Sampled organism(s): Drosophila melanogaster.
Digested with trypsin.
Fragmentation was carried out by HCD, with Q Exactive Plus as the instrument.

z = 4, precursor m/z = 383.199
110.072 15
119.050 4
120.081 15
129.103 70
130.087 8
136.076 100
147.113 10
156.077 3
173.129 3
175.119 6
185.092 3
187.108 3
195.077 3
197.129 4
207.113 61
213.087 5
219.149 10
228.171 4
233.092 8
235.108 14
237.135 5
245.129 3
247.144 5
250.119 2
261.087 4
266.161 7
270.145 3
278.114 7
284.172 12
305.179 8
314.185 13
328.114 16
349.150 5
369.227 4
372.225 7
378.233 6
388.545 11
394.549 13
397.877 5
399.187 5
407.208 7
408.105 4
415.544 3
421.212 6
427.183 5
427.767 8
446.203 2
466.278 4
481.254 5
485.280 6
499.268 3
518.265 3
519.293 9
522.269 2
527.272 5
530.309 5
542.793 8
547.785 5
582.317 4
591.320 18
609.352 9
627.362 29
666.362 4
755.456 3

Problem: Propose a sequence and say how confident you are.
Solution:
1. AYNPDDVKPFVHK [very strong]

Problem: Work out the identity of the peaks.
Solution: 110.072 [immonium H], 120.081 [immonium F], 129.103 [y1-H2O], 130.087 [y1-NH3], 136.076 [immonium Y], 147.113 [y1], 185.092 [int. PD-CO], 207.113 [a2], 213.087 [int. PD], 219.149 [int. FV-CO], 228.171 [int. VK], 235.108 [b2], 237.135 [int. VH], 245.129 [int. PF], 247.144 [int. FV], 250.119 [int. YN-CO], 266.161 [y2-H2O], 278.114 [int. YN], 284.172 [y2], 314.185 [y5²⁺], 328.114 [int. PDD], 349.150 [b3], 378.233 [y6²⁺], 394.549 [y10³⁺], 427.183 [int. PDDV], 427.767 [y7²⁺], 446.203 [b4], 481.254 [int. PFVH], 485.280 [y8²⁺], 530.309 [y4], 542.793 [y9²⁺], 582.317 [y10-H2O²⁺], 591.320 [y10²⁺], 627.362 [y5], 755.456 [y6]

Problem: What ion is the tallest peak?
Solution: m/z 136.076: immonium Y, the immonium ion of tyrosine.

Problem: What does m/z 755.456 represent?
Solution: The ion at m/z 755.456 is y6, corresponding to the last 6 residues (KPFVHK), charge 1+.